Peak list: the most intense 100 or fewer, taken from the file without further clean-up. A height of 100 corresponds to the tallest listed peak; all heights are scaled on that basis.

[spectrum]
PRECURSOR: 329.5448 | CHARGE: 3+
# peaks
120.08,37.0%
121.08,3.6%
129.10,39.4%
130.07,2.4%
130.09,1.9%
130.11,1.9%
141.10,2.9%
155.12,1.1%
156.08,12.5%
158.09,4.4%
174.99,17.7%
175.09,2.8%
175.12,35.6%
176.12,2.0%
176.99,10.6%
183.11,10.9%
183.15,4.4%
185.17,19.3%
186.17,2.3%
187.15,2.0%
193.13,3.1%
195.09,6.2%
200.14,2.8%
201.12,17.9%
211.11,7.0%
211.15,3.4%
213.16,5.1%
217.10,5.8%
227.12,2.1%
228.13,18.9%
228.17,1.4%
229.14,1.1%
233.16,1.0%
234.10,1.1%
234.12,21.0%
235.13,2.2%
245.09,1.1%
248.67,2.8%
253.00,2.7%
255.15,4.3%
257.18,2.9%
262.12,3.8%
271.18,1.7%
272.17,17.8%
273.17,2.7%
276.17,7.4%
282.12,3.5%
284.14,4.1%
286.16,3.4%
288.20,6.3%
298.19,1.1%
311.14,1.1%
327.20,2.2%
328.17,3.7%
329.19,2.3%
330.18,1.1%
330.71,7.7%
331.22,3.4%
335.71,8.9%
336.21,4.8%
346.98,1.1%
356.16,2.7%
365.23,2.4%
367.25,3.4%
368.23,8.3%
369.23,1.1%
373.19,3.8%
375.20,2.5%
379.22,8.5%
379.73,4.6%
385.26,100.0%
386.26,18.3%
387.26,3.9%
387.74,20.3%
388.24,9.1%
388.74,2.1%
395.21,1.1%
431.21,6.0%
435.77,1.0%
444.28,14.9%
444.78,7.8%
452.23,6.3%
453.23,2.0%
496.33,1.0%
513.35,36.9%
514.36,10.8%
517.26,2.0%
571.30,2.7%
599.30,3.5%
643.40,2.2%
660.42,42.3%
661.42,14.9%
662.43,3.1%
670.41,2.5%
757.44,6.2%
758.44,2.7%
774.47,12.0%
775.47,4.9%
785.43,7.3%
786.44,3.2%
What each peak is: 120.08 [Imm-F] | 121.08 [Imm-F+i] | 158.09 [y1-NH3] | 175.12 [y1] | 176.12 [y1+i] | 183.15 [int PL-CO] | 185.17 [a2] | 186.17 [a2+i] | 193.13 [y3²⁺] | 200.14 [int LN-CO] | 211.15 [int PL] | 213.16 [b2] | 228.13 [int LN] | 229.14 [int LN+i] | 234.12 [int NF-CO] | 235.13 [int NF-CO+i] | 248.67 [y4-NH3²⁺] | 257.18 [y4²⁺] | 262.12 [int NF] | 271.18 [y2-NH3] | 276.17 [int FK] | 288.20 [y2] | 327.20 [b3] | 368.23 [y3-NH3] | 369.23 [y3-NH3+i] | 375.20 [int LNF] | 379.22 [y6-NH3²⁺] | 379.73 [y6-NH3²⁺+i] | 385.26 [y3] | 386.26 [y3+i] | 387.26 [y3+2i] | 387.74 [y6²⁺] | 388.24 [y6²⁺+i] | 388.74 [y6²⁺+2i] | 435.77 [y7-NH3²⁺] | 444.28 [y7²⁺] | 444.78 [y7²⁺+i] | 496.33 [y4-NH3] | 513.35 [y4] | 514.36 [y4+i] | 643.40 [y5-NH3] | 660.42 [y5] | 661.42 [y5+i] | 662.43 [y5+2i] | 757.44 [y6-NH3] | 758.44 [y6-NH3+i] | 774.47 [y6] | 775.47 [y6+i]
Sequence: VLNFKPLR - very strong, 99%
Elemental formula: C47H79N13O10 | Error: +5.3 ppm | Matched intensity: 66% | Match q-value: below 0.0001 | Neutral mass: 985.613 Da

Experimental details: Organism(s): Arabidopsis thaliana. Sample conditions: strain: Col-0; genotype: wild type; material: seedlings (cotyledons); treatment: lincomycin; time: 6 days after sowing; extract: soluble protein fraction. The digesting enzyme was trypsin. Instrument | Q Exactive.